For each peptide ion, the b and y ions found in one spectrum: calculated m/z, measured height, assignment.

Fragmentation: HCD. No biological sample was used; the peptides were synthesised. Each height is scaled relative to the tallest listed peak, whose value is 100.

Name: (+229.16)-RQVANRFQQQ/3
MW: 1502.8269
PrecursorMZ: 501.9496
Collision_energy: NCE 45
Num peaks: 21
147.076 84 y1
193.639 71 b1++
257.669 48 b2++
275.135 6 y2
307.203 29 b3++
342.721 35 b4++
386.271 74 b1
399.743 94 b5++
477.793 23 b6++
514.330 6 b2
551.328 100 b7++
613.398 10 b3
615.357 45 b8++
679.386 6 b9++
684.435 13 b4
706.363 6 y5
798.478 35 b5
820.406 10 y6
891.443 13 y7
990.512 13 y8
1118.570 6 y9

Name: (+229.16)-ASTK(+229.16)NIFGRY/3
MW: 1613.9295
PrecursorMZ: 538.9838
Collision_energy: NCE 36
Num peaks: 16
182.081 8 y1
301.207 10 b1
388.239 9 b2
395.204 9 y3
423.776 24 b4++
480.798 100 b5++
489.287 8 b3
537.340 77 b6++
542.272 17 y4
563.832 5 y7++
610.874 34 b7++
614.356 5 y8++
639.385 45 b8++
655.356 10 y5
657.872 30 y9++
769.399 15 y6

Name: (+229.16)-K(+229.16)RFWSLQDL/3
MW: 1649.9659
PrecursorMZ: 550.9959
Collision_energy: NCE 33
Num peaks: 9
132.102 29 y1
247.129 44 y2
372.268 3 b2++
375.187 6 y3
538.842 6 b4++
582.358 29 b5++
638.900 62 b6++
702.929 97 b7++
760.443 100 b8++

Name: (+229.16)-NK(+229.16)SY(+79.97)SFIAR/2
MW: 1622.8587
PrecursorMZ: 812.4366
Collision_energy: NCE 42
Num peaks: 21
175.119 100 y1
246.156 42 y2
344.213 26 b1
359.240 14 y3
506.309 11 y4
516.270 5 b4++
559.786 19 b5++
593.341 32 y5
633.320 27 b6++
689.862 10 b7++
701.471 11 b2
725.381 5 b8++
788.503 6 b3
836.370 4 y6
923.402 10 y7
1031.533 3 b4
1118.565 3 b5
1265.633 7 b6
1280.660 3 y8
1378.717 4 b7
1449.754 11 b8

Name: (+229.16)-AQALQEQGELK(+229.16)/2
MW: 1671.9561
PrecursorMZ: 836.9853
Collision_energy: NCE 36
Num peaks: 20
301.207 67 b1
376.276 87 y1
429.266 93 b2
489.360 62 y2
500.303 100 b3
613.387 76 b4
618.402 15 y3
675.424 62 y4
741.446 60 b5
803.482 46 y5
870.488 53 b6
932.525 50 y6
998.547 31 b7
1055.568 15 b8
1060.584 49 y7
1173.668 38 y8
1184.611 44 b9
1244.705 34 y9
1297.695 21 b10
1372.763 20 y10

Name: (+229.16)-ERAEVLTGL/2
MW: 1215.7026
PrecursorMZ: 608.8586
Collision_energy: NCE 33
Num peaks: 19
132.102 17 y1
189.123 42 y2
290.171 38 y3
358.200 48 b4++
359.213 6 b1
403.255 5 y4
407.735 32 b5++
464.277 75 b6++
502.324 1 y5
514.801 100 b7++
515.314 46 b2
543.311 76 b8++
586.351 8 b3
715.394 11 b4
814.462 15 b5
858.504 4 y8
927.546 25 b6
1028.594 9 b7
1085.615 6 b8

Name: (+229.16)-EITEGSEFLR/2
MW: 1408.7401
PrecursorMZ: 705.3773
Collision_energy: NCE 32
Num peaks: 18
175.119 55 y1
288.203 4 y2
359.213 53 b1
435.271 33 y3
472.297 27 b2
564.314 4 y4
573.345 17 b3
651.346 4 y5
702.387 44 b4
708.367 60 y6
759.409 19 b5
837.410 15 y7
846.441 28 b6
938.458 51 y8
975.483 100 b7
1051.542 65 y9
1122.552 56 b8
1235.636 29 b9